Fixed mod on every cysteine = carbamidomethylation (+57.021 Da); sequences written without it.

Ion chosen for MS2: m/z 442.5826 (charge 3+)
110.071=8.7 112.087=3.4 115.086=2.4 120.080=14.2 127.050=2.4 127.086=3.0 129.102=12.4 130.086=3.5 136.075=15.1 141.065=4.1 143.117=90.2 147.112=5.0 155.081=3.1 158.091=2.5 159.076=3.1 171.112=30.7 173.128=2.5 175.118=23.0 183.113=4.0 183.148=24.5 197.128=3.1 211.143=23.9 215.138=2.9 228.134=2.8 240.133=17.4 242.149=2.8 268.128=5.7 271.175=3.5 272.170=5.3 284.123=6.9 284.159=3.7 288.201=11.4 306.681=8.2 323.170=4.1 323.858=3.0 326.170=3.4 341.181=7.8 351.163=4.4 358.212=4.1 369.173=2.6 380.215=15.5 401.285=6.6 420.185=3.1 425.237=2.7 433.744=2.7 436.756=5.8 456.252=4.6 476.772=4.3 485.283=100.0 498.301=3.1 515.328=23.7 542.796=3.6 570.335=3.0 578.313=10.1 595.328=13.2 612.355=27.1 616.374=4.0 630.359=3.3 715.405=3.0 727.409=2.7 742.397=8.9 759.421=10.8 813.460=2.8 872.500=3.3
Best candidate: AVADPLFPSRPR [confident]
Modified residues: none
Monoisotopic mass: 1324.7252 Da
Precursor mass error: +0.6 ppm
Share of listed intensity explained: 68%
Backbone bonds with an ion: 8 of 11
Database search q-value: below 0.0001
Taxon: Phaeodactylum tricornutum
Measured neutral mass: 1324.726 Da
Order taken from the database: A1-V2, P8-R10
Peak identities:
110.071=8.7(n/a) 112.087=3.4(immonium R-NH3) 115.086=2.4(n/a) 120.080=14.2(immonium F) 127.050=2.4(n/a) 127.086=3.0(n/a) 129.102=12.4(n/a) 130.086=3.5(n/a) 136.075=15.1(n/a) 141.065=4.1(n/a) 143.117=90.2(a2) 147.112=5.0(n/a) 155.081=3.1(n/a) 158.091=2.5(y1-NH3) 159.076=3.1(n/a) 171.112=30.7(b2) 173.128=2.5(n/a) 175.118=23.0(y1) 183.113=4.0(n/a) 183.148=24.5(internal PL-CO) 197.128=3.1(n/a) 211.143=23.9(internal PL) 215.138=2.9(n/a) 228.134=2.8(n/a) 240.133=17.4(n/a) 242.149=2.8(b3) 268.128=5.7(n/a) 271.175=3.5(n/a) 272.170=5.3(y2) 284.123=6.9(internal ADP) 284.159=3.7(n/a) 288.201=11.4(n/a) 306.681=8.2(y5 2+) 323.170=4.1(n/a) 323.858=3.0(n/a) 326.170=3.4(internal DPL) 341.181=7.8(n/a) 351.163=4.4(n/a) 358.212=4.1(internal PLF) 369.173=2.6(n/a) 380.215=15.5(y6 2+) 401.285=6.6(n/a) 420.185=3.1(n/a) 425.237=2.7(n/a) 433.744=2.7(n/a) 436.756=5.8(y7 2+) 456.252=4.6(n/a) 476.772=4.3(y8-NH3 2+) 485.283=100.0(y8 2+) 498.301=3.1(n/a) 515.328=23.7(n/a) 542.796=3.6(y9 2+) 570.335=3.0(n/a) 578.313=10.1(y10 2+) 595.328=13.2(y5-NH3) 612.355=27.1(y5) 616.374=4.0(n/a) 630.359=3.3(n/a) 715.405=3.0(n/a) 727.409=2.7(n/a) 742.397=8.9(y6-NH3) 759.421=10.8(y6) 813.460=2.8(n/a) 872.500=3.3(y7)

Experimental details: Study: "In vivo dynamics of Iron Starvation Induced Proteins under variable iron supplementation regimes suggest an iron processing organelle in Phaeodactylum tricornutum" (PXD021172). Organism of origin: Phaeodactylum tricornutum. Conditions of this sample: material: cells. Proteolysis was carried out with trypsin. Analysis was carried out on Q Exactive Plus.